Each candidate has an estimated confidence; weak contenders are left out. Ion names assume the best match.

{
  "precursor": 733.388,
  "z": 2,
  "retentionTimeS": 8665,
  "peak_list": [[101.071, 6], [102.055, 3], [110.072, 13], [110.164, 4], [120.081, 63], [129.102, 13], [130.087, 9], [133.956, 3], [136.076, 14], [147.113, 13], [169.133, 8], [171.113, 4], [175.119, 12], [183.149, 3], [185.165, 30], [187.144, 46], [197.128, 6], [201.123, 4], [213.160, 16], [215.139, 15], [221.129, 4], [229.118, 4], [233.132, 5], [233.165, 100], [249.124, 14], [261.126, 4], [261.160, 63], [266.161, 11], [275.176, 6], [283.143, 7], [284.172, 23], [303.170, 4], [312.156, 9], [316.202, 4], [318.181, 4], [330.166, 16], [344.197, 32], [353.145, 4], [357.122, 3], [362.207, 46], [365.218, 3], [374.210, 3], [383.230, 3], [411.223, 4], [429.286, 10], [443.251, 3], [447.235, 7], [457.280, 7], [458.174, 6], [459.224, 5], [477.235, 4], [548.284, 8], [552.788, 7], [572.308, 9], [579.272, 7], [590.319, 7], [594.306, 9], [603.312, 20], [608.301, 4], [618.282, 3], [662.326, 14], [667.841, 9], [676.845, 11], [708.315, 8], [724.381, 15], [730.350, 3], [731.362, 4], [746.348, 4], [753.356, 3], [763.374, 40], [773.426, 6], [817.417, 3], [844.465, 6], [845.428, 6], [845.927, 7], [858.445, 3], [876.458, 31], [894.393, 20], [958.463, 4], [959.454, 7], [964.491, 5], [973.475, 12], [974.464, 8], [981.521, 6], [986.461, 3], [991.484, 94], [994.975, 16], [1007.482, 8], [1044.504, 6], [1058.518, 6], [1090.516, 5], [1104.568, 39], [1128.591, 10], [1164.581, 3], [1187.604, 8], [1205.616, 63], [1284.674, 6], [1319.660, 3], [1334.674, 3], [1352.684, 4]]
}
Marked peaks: y1 147.113, y2 284.172, y3 447.235, y4 548.284, y5 662.326, y6 763.374, y7 876.458, y8 991.484, y9 1104.568, y9^2 552.788, y10 1205.616, y10^2 603.312, y11 1352.684, y11^2 676.845, b2 261.160, b3 362.207, b5 590.319, b11 1319.660, y1-H2O 129.102, y1-NH3 130.087, y2-H2O 266.161, y6-NH3 746.348, y7-H2O 858.445, y8-H2O 973.475, y8-NH3 974.464, y10-H2O 1187.604, y10-H2O^2 594.306, y11-H2O 1334.674, y11-H2O^2 667.841, b3-H2O 344.197, b4-H2O 457.280, b5-H2O 572.308, a2 233.165, parent-H2O^2 724.381, TI-CO internal 187.144, TI-H2O internal 197.128, ID-CO internal 201.123, TI internal 215.139, FT-CO internal 221.129, ID internal 229.118, FT internal 249.124, TID-H2O internal 312.156, TID internal 330.166, TIDL internal 443.251, FTID internal 477.235, immonium H 110.072, immonium F 120.081, immonium Y 136.076
Ranking:
#1 LFTIDLTNTYHK - 0.99
Elemental formula: C68H104N16O20 | Bond coverage: 11 of 11 | Protein: Transcription-associated protein 1 (Nipped-A, Q8I8U7) | Location: 1272-1283 | Species: Drosophila melanogaster
Likely interfering peptide: IVAC(nem)GANYGVFHASNGQVLR (3+), giving y1 175.119, b2 213.160, y7 773.426, y8 844.465, y9 981.521, y10 1128.591, y12 1284.674

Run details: The sample was prepared from Drosophila melanogaster. Sample conditions: strain: S2R+; material: cells; genotype: control knockdown (lacZ dsRNA). Digested with trypsin. The spectra come from Q Exactive Plus, and fragmentation was by HCD.